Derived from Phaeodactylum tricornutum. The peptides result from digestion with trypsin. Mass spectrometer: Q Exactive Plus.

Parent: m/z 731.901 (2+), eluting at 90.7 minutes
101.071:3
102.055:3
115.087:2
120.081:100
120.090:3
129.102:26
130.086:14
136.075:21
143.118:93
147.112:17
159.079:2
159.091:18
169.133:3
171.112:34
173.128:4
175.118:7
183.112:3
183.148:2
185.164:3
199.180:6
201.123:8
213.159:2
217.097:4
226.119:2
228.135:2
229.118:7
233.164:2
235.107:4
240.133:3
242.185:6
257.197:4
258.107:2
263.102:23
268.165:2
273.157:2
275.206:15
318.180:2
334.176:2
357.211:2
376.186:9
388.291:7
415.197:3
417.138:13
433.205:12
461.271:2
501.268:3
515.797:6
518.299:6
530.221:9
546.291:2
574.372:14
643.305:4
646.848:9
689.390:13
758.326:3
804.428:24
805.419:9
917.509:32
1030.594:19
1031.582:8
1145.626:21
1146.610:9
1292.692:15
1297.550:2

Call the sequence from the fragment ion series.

The precursor ion at m/z 731.901 carries charge 2+, so its neutral mass is 1461.787 Da.

y series | from C-terminus | start H2O + H+ (19.018):
y1 147.112: +128.094 = K
y2 275.206: +128.094 = K
y3 388.291: +113.085 = L/I
y4 574.372: +186.081 = W
y5 689.390: +115.018 = D
y6 804.428: +115.038 = D
y7 917.509: +113.081 = L/I
y8 1030.594: +113.085 = L/I
y9 1145.626: +115.032 = D
y10 1292.692: +147.066 = F
What is left from the last y ion to MH+: 170.10 = a gap, perhaps A + V, or G + L/I

b series | from N-terminus | start H+ (1.007):
b2 171.112: +170.105 = a gap, perhaps A + V, or G + L/I
b3 318.180: +147.068 = F
b4 433.205: +115.025 = D
b5 546.291: +113.086 = L/I

Together the steps give [gap 170.105]FDLLDDWLKK, with each open stretch written as its mass. L stands for leucine or isoleucine, which have the same mass.

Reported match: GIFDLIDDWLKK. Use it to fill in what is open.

GI weighs 170.106, for the gap of 170.105.
Peptide mass: 1461.787 Da (calculated).

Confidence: 0.99
Annotated peaks: 120.081 -> immonium F, 143.118 -> a2, 171.112 -> b2, 917.509 -> y7, 129.102 -> y1-H2O, 804.428 -> y6, 263.102 -> internal FD, 1145.626 -> y9, 1030.594 -> y8, 159.091 -> immonium W, 147.112 -> y1, 275.206 -> y2, 1292.692 -> y10, 130.086 -> y1-NH3, 574.372 -> y4, 689.390 -> y5, 417.138 -> internal DDW, 433.205 -> b4, 376.186 -> internal IFD, 646.848 -> y10(2+), 530.221 -> internal IDDW, 201.123 -> internal DL-CO, 388.291 -> y3, 229.118 -> internal DL, 518.299 -> a5, 515.797 -> y8(2+), 242.185 -> internal LK, 235.107 -> internal FD-CO, 257.197 -> y2-H2O, 415.197 -> b4-H2O, 546.291 -> b5, 318.180 -> b3